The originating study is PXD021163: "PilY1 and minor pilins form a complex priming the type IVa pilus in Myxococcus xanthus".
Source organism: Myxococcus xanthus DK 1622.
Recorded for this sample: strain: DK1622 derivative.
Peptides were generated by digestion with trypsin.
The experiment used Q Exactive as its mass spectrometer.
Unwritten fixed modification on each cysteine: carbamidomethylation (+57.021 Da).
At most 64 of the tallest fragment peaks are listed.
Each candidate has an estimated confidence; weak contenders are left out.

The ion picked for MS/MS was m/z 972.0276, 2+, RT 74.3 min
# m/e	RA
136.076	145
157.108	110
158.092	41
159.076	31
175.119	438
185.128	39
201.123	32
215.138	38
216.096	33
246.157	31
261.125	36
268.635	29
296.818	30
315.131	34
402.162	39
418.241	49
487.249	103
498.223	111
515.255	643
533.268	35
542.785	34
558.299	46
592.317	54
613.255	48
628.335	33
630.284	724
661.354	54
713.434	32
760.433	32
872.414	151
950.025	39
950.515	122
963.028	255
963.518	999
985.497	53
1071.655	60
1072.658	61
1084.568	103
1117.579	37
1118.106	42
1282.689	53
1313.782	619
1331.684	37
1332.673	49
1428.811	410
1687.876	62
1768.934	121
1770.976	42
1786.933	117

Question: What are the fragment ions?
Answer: 175.119 is y_1, 246.157 is y_2, 661.354 is y_6, 760.433 is y_7, 1071.655 is y_10, 1313.782 is y_12, 1428.811 is y_13, 1687.876 is y_16, 1786.933 is y_17, 515.255 is b_5, 630.284 is b_6, 872.414 is b_8, 985.497 is b_9, 1084.568 is b_10, 542.785 is b_10^2, 592.317 is b_11^2, 1282.689 is b_12, 1768.934 is b_17, 157.108 is y_1-H2O, 158.092 is y_1-NH3, 498.223 is b_5-NH3, 613.255 is b_6-NH3, 963.028 is prec-H2O^2, 963.518 is prec-NH3^2, 185.128 is internal IA, 216.096 is internal TN, 1072.658 is y_10 M+1

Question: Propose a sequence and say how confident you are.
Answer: RVGSDDLELVVVSTNIAR (99%)

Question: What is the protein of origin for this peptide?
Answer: Type II secretion system protein F domain protein (MXAN_4651, Q1D3F6), residues 169 to 186.